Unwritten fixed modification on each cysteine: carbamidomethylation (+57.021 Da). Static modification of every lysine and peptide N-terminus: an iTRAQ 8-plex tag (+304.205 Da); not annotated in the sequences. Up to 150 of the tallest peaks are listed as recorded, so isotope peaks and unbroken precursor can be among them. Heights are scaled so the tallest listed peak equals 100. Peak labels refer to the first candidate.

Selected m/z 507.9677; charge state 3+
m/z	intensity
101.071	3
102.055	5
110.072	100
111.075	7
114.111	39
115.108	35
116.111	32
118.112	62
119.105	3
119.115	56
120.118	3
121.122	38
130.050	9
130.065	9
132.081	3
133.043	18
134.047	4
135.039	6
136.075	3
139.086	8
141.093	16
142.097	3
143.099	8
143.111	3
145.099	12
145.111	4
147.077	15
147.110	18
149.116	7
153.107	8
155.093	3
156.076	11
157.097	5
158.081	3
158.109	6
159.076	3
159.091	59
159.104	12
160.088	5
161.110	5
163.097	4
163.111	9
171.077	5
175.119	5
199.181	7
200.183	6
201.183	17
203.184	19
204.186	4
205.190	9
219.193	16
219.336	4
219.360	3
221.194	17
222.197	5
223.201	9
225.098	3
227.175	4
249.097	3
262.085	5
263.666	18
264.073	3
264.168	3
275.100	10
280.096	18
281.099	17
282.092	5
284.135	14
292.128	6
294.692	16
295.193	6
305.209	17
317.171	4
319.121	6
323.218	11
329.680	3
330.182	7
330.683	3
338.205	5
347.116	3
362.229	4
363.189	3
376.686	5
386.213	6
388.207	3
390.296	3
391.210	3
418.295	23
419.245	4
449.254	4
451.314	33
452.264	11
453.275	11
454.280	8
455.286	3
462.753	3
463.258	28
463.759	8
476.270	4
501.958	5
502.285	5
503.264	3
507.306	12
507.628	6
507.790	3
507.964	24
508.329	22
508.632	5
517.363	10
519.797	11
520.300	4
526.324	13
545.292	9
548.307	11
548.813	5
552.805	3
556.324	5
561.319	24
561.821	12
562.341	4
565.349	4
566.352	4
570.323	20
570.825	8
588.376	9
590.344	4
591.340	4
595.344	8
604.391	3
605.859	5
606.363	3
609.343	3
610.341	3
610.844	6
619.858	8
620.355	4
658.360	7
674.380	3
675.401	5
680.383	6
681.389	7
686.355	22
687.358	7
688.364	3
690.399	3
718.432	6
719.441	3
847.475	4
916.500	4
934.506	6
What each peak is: 102.055 -> E immonium; 110.072 -> H immonium; 111.075 -> H immonium isotope; 114.111 -> reporter ion; 115.108 -> reporter ion; 116.111 -> reporter ion; 118.112 -> reporter ion; 119.105 -> reporter ion; 119.115 -> reporter ion; 120.118 -> reporter ion; 121.122 -> reporter ion; 294.692 -> y2++; 295.193 -> y2++ isotope; 305.209 -> cleaved tag; 338.205 -> y3++; 390.296 -> a1; 418.295 -> b1; 451.314 -> y1; 501.958 -> p-H2O+++; 502.285 -> p-NH3+++; 503.264 -> y6++; 507.964 -> p+++; 517.363 -> b2; 552.805 -> y7++; 588.376 -> y2; 604.391 -> b3; 675.401 -> y3; 718.432 -> b4; 719.441 -> b4 isotope; 847.475 -> b5; 916.500 -> b6-H2O; 934.506 -> b6
Assignment: IVSNESHK
ID confidence: very high, 99%
Elemental formula: C52[13C]14H112N18[15N]2O20; Calculated monoisotopic mass: 1520.8772 Da; Intensity explained: 38%; Bond coverage: 7 of 7; Protein match: Transgelin (C7M84_003918, A0A423TLY4); Observed mass: 1520.881 Da; Order not fixed by the main ion series: none

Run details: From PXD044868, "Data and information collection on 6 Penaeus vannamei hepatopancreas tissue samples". The biological source of the sample is Penaeus vannamei. Sample conditions: material: hepatopancreas; treatment: white spot syndrome virus infection; time: 12 h post infection. The digesting enzyme was trypsin. Acquisition instrument: Q Exactive HF.